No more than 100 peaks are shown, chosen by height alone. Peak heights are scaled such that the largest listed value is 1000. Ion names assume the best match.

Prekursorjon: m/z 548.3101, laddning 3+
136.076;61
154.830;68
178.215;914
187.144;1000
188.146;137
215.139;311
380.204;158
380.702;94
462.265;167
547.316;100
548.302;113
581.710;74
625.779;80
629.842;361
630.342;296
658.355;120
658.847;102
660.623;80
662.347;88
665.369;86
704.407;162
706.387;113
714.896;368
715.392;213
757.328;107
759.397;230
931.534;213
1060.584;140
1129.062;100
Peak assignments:
* 462.265 = y4
* 704.407 = y5
* 931.534 = y7
* 1060.584 = y8
* 629.842 = y10++
* 658.355 = y11++
* 714.896 = y12++
* 215.139 = b2
* 706.387 = y12-NH3++
* 187.144 = a2
* 188.146 = a2 13C
* 630.342 = y10++ 13C
* 715.392 = y12++ 13C
Potential peptides:
1. TILGPTENIK[GG]SISR: 0.99
Formula: C70H123N21O24; Theoretical neutral mass: 1641.9050 Da; Error: +2.1 ppm; Matched intensity: 59%; Source protein: Mitochondrial-processing peptidase subunit beta (PMPCB, O75439); Taxon: Homo sapiens; Neutral mass: 1641.908 Da; Order not fixed by the main ion series: T1-I2, P5-T6, N8-I9, S11-R14

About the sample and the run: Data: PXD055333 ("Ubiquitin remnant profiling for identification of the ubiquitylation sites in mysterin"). Origin (species): Homo sapiens. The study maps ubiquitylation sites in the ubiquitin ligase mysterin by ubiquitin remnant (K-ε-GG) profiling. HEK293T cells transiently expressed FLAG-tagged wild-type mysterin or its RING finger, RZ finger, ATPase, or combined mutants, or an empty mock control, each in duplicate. Sample details: strain: HEK293T; material: cells; extract: K-ε-GG ubiquitin remnant peptide enrichment. Enzyme: trypsin. Measured on Orbitrap Fusion Lumos (HCD).